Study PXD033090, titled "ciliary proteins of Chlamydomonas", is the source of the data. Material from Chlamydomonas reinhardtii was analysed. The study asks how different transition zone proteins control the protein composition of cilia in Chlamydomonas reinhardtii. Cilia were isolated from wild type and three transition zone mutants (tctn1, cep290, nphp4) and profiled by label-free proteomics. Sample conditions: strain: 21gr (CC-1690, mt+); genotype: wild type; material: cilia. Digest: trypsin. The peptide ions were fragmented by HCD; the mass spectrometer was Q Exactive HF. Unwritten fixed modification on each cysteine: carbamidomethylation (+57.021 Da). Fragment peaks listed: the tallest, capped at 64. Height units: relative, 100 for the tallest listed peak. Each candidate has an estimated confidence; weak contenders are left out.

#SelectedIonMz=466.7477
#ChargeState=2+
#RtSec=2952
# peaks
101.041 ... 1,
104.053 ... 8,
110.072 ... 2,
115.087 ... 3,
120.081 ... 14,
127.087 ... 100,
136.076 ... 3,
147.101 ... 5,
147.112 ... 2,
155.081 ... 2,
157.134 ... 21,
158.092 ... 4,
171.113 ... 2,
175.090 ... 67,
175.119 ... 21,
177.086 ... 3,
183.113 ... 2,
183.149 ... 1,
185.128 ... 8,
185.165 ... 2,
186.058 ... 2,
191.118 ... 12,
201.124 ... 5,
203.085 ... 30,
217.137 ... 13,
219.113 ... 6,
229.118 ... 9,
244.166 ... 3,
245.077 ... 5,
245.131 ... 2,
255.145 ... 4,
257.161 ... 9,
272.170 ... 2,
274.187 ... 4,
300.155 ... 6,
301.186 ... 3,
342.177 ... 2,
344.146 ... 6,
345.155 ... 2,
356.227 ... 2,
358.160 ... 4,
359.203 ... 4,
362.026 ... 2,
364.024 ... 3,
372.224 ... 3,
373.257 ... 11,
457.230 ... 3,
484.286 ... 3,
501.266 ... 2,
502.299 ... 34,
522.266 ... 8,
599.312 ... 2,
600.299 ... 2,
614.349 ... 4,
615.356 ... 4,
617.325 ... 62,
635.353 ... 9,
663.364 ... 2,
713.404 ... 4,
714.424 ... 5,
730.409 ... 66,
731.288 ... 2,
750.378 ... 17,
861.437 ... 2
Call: AMIDEVVR [99%]
Elemental formula: C39H69N11O13S; Share of listed intensity explained: 57%; Bonds covered: 6 of 7; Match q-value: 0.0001; Species: Chlamydomonas reinhardtii; Residues the ladder does not order: A1-M2
Fragment ions: 175.090 [a2] | 730.409 [y6] | 617.325 [y5] | 502.299 [y4] | 203.085 [b2] | 175.119 [y1] | 217.137 [int. MI-CO] | 373.257 [y3] | 257.161 [y2-NH3] | 229.118 [int. ID] | 104.053 [Imm-M] | 344.146 [int. DEV] | 201.124 [int. ID-CO] | 245.077 [int. DE] | 158.092 [y1-NH3] | 358.160 [int. IDE] | 274.187 [y2] | 484.286 [y4-H2O] | 457.230 [int. IDEV] | 600.299 [y5-NH3] | 245.131 [int. MI] | 356.227 [y3-NH3] | 599.312 [y5-H2O]